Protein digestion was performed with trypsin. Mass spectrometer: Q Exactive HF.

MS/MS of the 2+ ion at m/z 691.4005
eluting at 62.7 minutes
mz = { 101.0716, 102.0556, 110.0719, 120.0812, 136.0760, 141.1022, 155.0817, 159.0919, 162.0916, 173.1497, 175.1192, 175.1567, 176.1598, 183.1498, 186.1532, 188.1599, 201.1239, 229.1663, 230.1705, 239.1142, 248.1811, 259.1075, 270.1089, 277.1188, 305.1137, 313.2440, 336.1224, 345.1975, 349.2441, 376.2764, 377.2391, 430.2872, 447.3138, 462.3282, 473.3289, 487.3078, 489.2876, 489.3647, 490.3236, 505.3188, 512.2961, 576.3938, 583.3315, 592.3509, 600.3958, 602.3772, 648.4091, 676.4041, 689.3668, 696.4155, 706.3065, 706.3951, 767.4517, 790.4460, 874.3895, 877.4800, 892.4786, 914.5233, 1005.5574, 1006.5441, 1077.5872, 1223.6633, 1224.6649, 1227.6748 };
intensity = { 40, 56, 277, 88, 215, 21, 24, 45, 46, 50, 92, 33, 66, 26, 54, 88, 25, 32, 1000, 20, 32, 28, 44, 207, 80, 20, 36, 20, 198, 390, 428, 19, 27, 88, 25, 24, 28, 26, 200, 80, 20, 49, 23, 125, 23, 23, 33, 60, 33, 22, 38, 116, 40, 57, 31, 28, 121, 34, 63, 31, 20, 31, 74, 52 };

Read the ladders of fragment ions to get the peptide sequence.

The precursor's neutral mass is 1380.786 Da, given m/z 691.4005 and charge 2+.

Reading the y ions from the C-terminus, with water plus a proton (19.018) as the start:
y1 376.2764: +357.2586 = K(+229.16)
y2 505.3188: +129.0424 = E
y3 592.3509: +87.0321 = S
y4 706.3951: +114.0442 = N
y5 892.4786: +186.0835 = W
y6 1005.5574: +113.0788 = L/I
The whole peptide (MH+) lies 376.24 above the last y ion, matching F with the terminal +229.16

b series, N-terminal end first, starting from the mass of a proton (1.007):
b1 377.2391: +376.2318 = F with the terminal +229.16
b2 490.3236: +113.0845 = L/I
b3 676.4041: +186.0805 = W
b4 790.4460: +114.0419 = N
b5 877.4800: +87.0340 = S
The whole peptide (MH+ - H2O) lies 486.30 above the last b ion, matching perhaps E + K(+229.16) (order unknown)

The matched peptide is (tmt)-FIWNSEK(tmt), calculated mass 1380.781 Da. The masses do not tell L from I, so that choice is not read from the ladders.

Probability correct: 99%
Assignments: 376.2764 y1; 505.3188 y2; 592.3509 y3; 706.3951 y4; 892.4786 y5; 1005.5574 y6; 377.2391 b1; 490.3236 b2; 676.4041 b3; 790.4460 b4; 877.4800 b5; 487.3078 y2-H2O; 689.3668 y4-NH3; 349.2441 a1; 462.3282 a2; 648.4091 a3; 102.0556 immonium E; 120.0812 immonium F; 159.0919 immonium W; 230.1705 tag ion